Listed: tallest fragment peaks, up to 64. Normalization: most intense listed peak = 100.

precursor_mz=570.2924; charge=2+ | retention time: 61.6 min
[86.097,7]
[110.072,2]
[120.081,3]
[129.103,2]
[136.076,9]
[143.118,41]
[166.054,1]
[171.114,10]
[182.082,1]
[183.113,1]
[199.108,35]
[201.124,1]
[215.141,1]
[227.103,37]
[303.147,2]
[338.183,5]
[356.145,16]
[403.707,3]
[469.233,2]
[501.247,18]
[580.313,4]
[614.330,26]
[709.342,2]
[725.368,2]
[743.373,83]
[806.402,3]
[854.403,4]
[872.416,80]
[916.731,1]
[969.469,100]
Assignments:
y1 +Y	182.082
y2 +R	338.183
y3 +Y	501.247
y4 +I	614.330
y5 +E	743.373
y6 +E	872.416
y7 +P	969.469
b2 +AV	171.114
y5-H2O	725.368
y6-H2O	854.403
a2	143.118
int. PE-CO	199.108
int. PE	227.103
int. PEE	356.145
int. PEEI	469.233
immonium L/I	86.097
immonium Y	136.076
Matches:
  AVPEEIYRY [99%]
Modifications: none
Molecular formula: C53H78N12O16
Intensity explained: 94%
Bond coverage: 7 of 8
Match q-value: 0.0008
Source protein: Protein scribble homolog (SCRIB, Q14160)
Organism: Homo sapiens
Observed mass: 1138.570 Da

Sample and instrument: Sample: Homo sapiens. Experimental condition: extract: MHC class I immunoprecipitated peptides. Peptides analyzed as is, no protease digest. The measurements were made on orbitrap.